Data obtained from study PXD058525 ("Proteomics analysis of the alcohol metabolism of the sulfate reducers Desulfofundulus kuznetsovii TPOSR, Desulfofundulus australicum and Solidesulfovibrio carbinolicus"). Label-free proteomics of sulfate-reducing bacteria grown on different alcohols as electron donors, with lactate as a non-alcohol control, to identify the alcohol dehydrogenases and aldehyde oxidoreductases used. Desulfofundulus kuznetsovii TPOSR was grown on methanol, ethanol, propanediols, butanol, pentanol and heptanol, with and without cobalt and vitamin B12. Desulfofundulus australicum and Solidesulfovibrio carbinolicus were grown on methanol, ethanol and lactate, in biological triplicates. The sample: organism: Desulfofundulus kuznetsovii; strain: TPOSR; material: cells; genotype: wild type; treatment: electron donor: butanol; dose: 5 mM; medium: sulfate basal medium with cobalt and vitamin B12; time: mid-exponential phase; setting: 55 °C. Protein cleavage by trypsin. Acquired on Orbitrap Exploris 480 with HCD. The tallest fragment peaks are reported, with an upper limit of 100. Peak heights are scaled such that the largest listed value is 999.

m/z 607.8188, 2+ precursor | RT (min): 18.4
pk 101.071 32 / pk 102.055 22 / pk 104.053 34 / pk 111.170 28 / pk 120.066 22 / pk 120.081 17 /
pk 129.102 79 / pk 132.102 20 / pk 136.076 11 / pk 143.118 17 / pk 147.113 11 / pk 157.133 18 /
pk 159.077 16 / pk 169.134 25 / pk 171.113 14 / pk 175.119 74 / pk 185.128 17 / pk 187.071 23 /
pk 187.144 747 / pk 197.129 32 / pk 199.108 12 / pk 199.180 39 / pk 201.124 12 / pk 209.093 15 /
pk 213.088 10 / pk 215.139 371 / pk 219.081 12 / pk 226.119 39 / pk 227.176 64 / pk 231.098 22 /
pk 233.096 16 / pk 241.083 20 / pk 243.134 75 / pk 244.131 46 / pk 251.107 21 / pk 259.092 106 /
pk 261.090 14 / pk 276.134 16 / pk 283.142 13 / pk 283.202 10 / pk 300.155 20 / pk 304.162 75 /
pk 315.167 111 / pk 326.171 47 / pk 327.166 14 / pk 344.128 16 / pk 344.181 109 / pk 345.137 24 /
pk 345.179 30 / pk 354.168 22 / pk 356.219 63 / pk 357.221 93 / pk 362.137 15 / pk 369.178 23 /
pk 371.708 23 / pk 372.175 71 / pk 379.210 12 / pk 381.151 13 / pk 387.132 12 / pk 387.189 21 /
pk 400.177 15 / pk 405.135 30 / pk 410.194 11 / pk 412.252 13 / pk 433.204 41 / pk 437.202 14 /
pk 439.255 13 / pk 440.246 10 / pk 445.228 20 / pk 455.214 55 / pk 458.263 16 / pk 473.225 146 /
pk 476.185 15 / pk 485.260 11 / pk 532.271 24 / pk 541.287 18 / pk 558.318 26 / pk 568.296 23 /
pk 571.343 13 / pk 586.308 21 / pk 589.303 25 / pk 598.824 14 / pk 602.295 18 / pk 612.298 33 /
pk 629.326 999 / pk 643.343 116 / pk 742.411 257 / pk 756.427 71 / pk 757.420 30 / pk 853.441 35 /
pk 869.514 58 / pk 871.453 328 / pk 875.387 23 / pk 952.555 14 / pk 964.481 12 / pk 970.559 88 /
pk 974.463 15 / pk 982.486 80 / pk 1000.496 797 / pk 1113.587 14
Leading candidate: TLEELPVEER
Certainty: 99%
Runners-up: nothing close
PTMs: none; Error: +3.3 ppm; Backbone bonds with an ion: 9 of 9; Protein: 4Fe-4S dicluster domain-containing protein (SAMN02745219_00917, A0A1M6DHE3); Residues: 193-202; Neutral mass: 1213.623 Da; Residues whose order the peaks leave open: none
Peak identities: immonium E 102.055, y1 175.119, a2 187.144, b2-H2O 197.129, b2 215.139, int(EE-CO) 231.098, int(EE-H2O) 241.083, int(LE) 243.134, int(EE) 259.092, y2 304.162, y5++ 315.167, b3-H2O 326.171, b3 344.181, int(LEE-H2O) 354.168, y6++ 371.708, int(LEE) 372.175, y3 433.204, int(ELPV) 439.255, a4 445.228, b4-H2O 455.214, b4 473.225, int(LEEL) 485.260, y4 532.271, b5-H2O 568.296, b5 586.308, y5-NH3 612.298, y5 629.326, y6 742.411, y7-H2O 853.441, y7 871.453, y8-H2O 982.486, y8 1000.496, y9 1113.587